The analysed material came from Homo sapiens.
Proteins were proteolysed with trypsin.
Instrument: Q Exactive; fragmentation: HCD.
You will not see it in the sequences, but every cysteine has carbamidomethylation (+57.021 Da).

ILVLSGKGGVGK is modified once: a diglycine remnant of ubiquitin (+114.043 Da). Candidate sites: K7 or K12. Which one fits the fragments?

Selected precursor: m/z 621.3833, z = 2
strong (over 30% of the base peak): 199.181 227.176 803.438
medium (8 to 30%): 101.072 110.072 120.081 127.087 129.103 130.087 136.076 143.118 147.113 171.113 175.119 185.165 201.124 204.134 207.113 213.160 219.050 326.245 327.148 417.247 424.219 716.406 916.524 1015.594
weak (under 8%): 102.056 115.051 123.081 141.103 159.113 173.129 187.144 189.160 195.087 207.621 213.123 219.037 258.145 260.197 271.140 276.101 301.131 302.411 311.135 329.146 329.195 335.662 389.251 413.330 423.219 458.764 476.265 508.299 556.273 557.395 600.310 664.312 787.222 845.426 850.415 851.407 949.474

Supporting ion data: y1 at 147.113 and y2 at 204.134. Fit: K7, not K12. site: K7 | peptide: ILVLSGK(gg)GGVGK.

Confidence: near certain
Explained peaks:
* 147.113 = y1
* 204.134 = y2
* 417.247 = y5
* 716.406 = y7
* 803.438 = y8
* 916.524 = y9
* 458.764 = y9++
* 1015.594 = y10
* 508.299 = y10++
* 227.176 = b2
* 326.245 = b3
* 129.103 = y1-H2O
* 130.087 = y1-NH3
* 199.181 = a2
* 115.051 = int(GG)
* 173.129 = int(LS-CO)
* 185.165 = int(LV-CO)
* 201.124 = int(LS)
* 213.160 = int(LV)
* 258.145 = int(LSG)
* 271.140 = int(GGVG)